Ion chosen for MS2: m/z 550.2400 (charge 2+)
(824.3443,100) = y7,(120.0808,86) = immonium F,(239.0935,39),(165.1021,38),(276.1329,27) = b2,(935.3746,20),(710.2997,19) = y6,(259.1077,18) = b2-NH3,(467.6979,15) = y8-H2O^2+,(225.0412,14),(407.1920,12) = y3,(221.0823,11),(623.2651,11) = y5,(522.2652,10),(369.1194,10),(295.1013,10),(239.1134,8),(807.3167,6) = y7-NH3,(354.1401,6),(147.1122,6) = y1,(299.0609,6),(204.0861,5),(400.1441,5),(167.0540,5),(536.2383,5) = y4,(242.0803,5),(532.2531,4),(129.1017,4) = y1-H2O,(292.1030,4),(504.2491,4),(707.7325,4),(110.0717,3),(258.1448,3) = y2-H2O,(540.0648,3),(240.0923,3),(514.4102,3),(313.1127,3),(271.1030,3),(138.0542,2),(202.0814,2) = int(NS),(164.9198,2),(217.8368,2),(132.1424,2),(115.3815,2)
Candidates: {"FQNSSEMEK": "very strong"}
Modifications: none
Precursor mass error: +0.2 ppm
Explained intensity: 57%
Backbone bonds with an ion: 6 of 8
Protein: C-type lectin domain family 12 member A (CLEC12A, Q5QGZ9)
Residues: 12-20
Organism: Homo sapiens
Observed mass: 1098.465 Da
Order not shown by the fragments: F1-Q2, M7-E8

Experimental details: Sample from Homo sapiens. Fragmentation by HCD.